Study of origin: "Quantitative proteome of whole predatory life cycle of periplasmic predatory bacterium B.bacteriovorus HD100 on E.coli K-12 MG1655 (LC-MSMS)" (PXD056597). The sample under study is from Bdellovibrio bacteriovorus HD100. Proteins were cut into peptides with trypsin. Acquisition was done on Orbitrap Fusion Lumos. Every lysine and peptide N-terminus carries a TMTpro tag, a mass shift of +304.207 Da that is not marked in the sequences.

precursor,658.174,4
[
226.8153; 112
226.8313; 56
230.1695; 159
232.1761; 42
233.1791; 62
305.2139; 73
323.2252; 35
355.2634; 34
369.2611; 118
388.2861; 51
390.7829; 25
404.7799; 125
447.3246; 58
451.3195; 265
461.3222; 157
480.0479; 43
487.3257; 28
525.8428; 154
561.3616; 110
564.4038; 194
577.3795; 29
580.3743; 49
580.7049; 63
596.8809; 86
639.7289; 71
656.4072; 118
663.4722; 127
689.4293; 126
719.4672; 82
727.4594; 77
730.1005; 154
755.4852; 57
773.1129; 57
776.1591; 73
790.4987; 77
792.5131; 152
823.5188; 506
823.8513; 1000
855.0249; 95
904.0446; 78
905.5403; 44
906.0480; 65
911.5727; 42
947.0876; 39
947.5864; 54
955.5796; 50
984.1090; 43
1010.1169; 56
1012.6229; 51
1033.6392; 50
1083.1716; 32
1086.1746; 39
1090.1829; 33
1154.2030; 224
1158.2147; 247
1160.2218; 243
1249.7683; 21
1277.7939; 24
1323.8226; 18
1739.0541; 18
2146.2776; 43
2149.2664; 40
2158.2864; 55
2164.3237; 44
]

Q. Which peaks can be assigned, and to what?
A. y1+ 451.3195 | y2+ 564.4038 | y3+ 663.4722 | y4+ 792.5131 | y8++ 719.4672 | y10++ 790.4987 | y11++ 855.0249 | y12++ 911.5727 | y13++ 947.0876 | b1++ 369.2611 | b2++ 404.7799 | b3++ 461.3222 | b4++ 525.8428 | b5++ 561.3616 | b6++ 596.8809 | b7+ 1249.7683 | b9+++ 580.3743 | b11++ 984.1090 | b11+++ 656.4072 | b12++ 1033.6392 | b12+++ 689.4293 | b13++ 1090.1829 | whole tag 305.2139 | b9+++ isotope 580.7049 | y13++ isotope 947.5864

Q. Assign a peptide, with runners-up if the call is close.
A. KAIEAAGGKVEVIK 99%

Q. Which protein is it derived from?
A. Large ribosomal subunit protein uL15 (rplO, Q6MJ31), residues 132 to 145.

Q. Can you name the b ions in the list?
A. b1, b2, b3, b4, b5, b6, b7, b9, b11, b12 and b13.